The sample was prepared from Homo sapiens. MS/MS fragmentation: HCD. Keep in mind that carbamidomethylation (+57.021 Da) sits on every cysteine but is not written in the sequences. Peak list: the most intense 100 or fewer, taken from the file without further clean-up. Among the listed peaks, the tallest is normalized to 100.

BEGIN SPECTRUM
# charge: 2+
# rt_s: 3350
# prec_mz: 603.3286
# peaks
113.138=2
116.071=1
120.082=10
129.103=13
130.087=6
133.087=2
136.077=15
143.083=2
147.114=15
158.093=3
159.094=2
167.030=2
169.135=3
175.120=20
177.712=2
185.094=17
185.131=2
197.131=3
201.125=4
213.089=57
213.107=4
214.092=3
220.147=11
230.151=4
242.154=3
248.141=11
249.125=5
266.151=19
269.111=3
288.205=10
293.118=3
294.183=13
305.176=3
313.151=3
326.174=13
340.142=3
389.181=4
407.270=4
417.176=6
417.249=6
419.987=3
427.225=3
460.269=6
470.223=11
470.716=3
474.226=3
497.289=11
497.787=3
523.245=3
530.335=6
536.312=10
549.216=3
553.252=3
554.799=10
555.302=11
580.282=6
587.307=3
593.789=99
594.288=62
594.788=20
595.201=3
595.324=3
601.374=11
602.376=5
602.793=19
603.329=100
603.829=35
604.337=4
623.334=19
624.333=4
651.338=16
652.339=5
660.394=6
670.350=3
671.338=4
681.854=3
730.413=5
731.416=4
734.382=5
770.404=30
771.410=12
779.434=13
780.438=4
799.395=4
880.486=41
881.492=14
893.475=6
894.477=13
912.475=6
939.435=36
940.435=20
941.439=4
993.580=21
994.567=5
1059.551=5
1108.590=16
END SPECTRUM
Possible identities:
1. PDITKDELFK [secure]
Formula: C55H88N12O18
Error: +7.2 ppm
Organism: Homo sapiens
Precursor neutral mass: 1204.643 Da
Order not shown by the fragments: none
Fragment ions: immonium F at 120.082, y1-H2O at 129.103, y1-NH3 at 130.087, y1 at 147.114, a2 at 185.094, b2 at 213.089, b2 M+1 at 214.092, y2 at 294.183, b3 at 326.174, y3 at 407.270, b4 at 427.225, TKDE internal at 474.226, y8^2 at 497.289, y8^2 M+1 at 497.787, y4 at 536.312, y9^2 at 554.799, y9^2 M+1 at 555.302, p^2 at 603.329, p^2 M+1 at 603.829, y5 at 651.338, y5 M+1 at 652.339, b6 at 670.350, y6 at 779.434, y6 M+1 at 780.438, b7 at 799.395, y7 at 880.486, y7 M+1 at 881.492, b8-H2O at 894.477, b8 at 912.475, y8 at 993.580, b9 at 1059.551, y9 at 1108.590